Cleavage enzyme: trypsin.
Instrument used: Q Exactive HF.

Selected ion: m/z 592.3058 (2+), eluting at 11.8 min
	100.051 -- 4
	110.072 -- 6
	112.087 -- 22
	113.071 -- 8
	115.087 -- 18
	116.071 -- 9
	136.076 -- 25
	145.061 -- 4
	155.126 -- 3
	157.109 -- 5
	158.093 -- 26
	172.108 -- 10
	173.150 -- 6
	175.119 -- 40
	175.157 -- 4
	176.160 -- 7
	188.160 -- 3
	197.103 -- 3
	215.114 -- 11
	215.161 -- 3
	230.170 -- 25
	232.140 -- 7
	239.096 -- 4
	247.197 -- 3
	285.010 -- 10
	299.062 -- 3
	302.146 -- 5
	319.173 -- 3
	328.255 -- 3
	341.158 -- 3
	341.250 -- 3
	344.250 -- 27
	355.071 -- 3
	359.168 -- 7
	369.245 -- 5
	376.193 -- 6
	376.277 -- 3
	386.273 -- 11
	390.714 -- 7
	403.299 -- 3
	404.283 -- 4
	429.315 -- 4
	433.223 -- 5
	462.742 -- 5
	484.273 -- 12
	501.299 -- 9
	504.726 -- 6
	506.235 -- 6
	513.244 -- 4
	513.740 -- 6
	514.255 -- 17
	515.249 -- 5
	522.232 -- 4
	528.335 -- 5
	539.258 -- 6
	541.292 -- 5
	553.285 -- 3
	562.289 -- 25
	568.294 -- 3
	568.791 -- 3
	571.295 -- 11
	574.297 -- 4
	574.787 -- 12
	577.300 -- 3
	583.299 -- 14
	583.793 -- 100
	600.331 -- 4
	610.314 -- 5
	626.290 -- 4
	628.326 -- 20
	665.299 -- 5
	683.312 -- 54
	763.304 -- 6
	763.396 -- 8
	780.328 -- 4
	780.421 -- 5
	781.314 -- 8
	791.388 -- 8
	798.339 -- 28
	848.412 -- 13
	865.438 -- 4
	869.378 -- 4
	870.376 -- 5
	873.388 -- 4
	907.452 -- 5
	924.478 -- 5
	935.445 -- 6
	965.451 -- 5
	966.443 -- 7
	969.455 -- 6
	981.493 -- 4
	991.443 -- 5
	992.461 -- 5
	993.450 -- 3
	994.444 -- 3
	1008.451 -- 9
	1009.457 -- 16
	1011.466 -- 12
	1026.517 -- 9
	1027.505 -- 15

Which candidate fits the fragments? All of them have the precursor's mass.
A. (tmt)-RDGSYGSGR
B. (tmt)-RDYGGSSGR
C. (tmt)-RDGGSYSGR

A; (tmt)-RDGSYGSGR.

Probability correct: 99%
Identified fragments:
112.087	immonium R-NH3
136.076	immonium Y
145.061	GS internal
157.109	y1-H2O
158.093	y1-NH3
175.119	y1
215.114	y2-NH3
230.170	intact tag
232.140	y2
302.146	y3-NH3
319.173	y3
359.168	y4-NH3
376.193	y4
386.273	b1
433.223	b6++
484.273	b2-NH3
501.299	b2
522.232	y5-NH3
539.258	y5
541.292	b3-NH3
583.299	p-H2O++
583.793	p-NH3++
626.290	y6
628.326	b4-NH3
665.299	y7-H2O
683.312	y7
780.328	y8-H2O
781.314	y8-NH3
791.388	b5-NH3
798.339	y8
848.412	b6-NH3
865.438	b6
935.445	b7-NH3
992.461	b8-NH3